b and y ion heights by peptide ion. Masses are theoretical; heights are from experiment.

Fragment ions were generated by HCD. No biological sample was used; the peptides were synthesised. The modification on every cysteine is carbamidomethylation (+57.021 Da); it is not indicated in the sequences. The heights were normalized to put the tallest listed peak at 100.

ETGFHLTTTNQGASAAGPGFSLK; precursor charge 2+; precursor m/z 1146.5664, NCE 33
147.113;21 <y1+>
260.197;12 <y2+>
288.119;9 <b3+>
347.229;35 <y3+>
494.297;11 <y4+>
551.319;11 <y5+>
572.246;72 <b5+>
648.372;81 <y6+>
685.330;53 <b6+>
705.393;100 <y7+>
776.430;47 <y8+>
786.378;22 <b7+>
847.467;33 <y9+>
929.476;9 <y19++>
934.499;32 <y10+>
1005.536;15 <y11+>
1062.558;23 <y12+>
1102.516;11 <b10+>
1230.575;12 <b11+>
1304.659;19 <y14+>
1405.707;23 <y15+>
1506.755;33 <y16+>
1516.703;12 <b15+>
1607.802;33 <y17+>
1644.761;10 <b17+>
1720.886;24 <y18+>

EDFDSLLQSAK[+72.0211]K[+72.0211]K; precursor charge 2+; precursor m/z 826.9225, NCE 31
147.113;52 <y1+>
245.077;58 <b2+>
347.229;73 <y2+>
392.145;3 <b3+>
473.782;3 <y7++>
507.172;11 <b4+>
530.324;2 <y8++>
547.345;37 <y3+>
594.204;10 <b5+>
618.382;34 <y4+>
705.414;100 <y5+>
707.288;5 <b6+>
820.372;3 <b7+>
833.473;69 <y6+>
946.557;96 <y7+>
948.431;1 <b8+>
1059.641;21 <y8+>
1106.500;1 <b10+>
1146.673;25 <y9+>
1261.700;12 <y10+>
1408.768;2 <y11+>
1506.732;2 <b12+>
1523.795;2 <y12+>

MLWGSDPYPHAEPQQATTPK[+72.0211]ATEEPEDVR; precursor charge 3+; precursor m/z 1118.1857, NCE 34
175.119;18 <y1+>
245.132;14 <b2+>
274.187;77 <y2+>
389.214;4 <y3+>
431.211;6 <b3+>
488.233;10 <b4+>
615.310;30 <y5+>
671.828;29 <y11++>
690.292;3 <b6+>
744.352;19 <y6+>
873.395;8 <y7+>
950.408;6 <b8+>
974.443;32 <y8+>
1045.480;35 <y9+>
1049.500;3 <y18++>
1202.075;6 <y21++>
1245.596;14 <y10+>
1255.556;5 <b11+>
1332.133;5 <y23++>
1342.649;100 <y11+>
1384.599;15 <b12+>
1443.696;16 <y12+>
1461.673;5 <y26++>
1544.744;10 <y13+>
1615.781;5 <y14+>
1968.951;6 <y17+>

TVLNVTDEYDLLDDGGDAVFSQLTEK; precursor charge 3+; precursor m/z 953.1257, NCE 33
147.113;16 <y1+>
201.123;26 <b2+>
276.155;11 <y2+>
314.207;10 <b3+>
377.203;30 <y3+>
428.250;18 <b4+>
490.287;20 <y4+>
527.319;17 <b5+>
618.346;10 <y5+>
628.366;6 <b6+>
705.378;40 <y6+>
743.393;5 <b7+>
852.446;100 <y7+>
872.436;9 <b8+>
951.515;36 <y8+>
1022.552;22 <y9+>
1035.499;6 <b9+>
1137.579;14 <y10+>
1150.526;25 <b10+>
1194.600;10 <y11+>
1251.622;19 <y12+>
1263.610;10 <b11+>
1366.649;13 <y13+>
1481.675;17 <y14+>

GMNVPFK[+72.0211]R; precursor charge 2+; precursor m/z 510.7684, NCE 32
175.119;17 <y1+>
189.069;21 <b2+>
303.112;40 <b3+>
310.182;11 <y4++>
359.716;1 <y5++>
375.235;1 <y2+>
402.181;4 <b4+>
416.737;1 <y6++>
499.233;1 <b5+>
522.303;5 <y3+>
619.356;100 <y4+>
718.425;8 <y5+>
832.468;12 <y6+>

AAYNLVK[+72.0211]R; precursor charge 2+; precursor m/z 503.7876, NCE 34
143.081;17 <b2+>
175.119;68 <y1+>
294.197;2 <y4++>
306.145;6 <b3+>
375.235;35 <y2+>
420.188;3 <b4+>
474.303;76 <y3+>
533.272;5 <b5+>
587.388;62 <y4+>
701.430;100 <y5+>
864.494;58 <y6+>
935.531;8 <y7+>

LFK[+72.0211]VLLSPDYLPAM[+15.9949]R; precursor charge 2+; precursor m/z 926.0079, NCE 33
175.119;17 <y1+>
261.160;16 <b2+>
461.276;100 <b3+>
490.244;28 <y4+>
560.344;31 <b4+>
603.328;5 <y5+>
673.428;16 <b5+>
766.392;15 <y6+>
786.512;3 <b6+>
978.471;42 <y8+>
1065.503;49 <y9+>
1178.587;30 <y10+>
1291.672;22 <y11+>
1390.740;12 <y12+>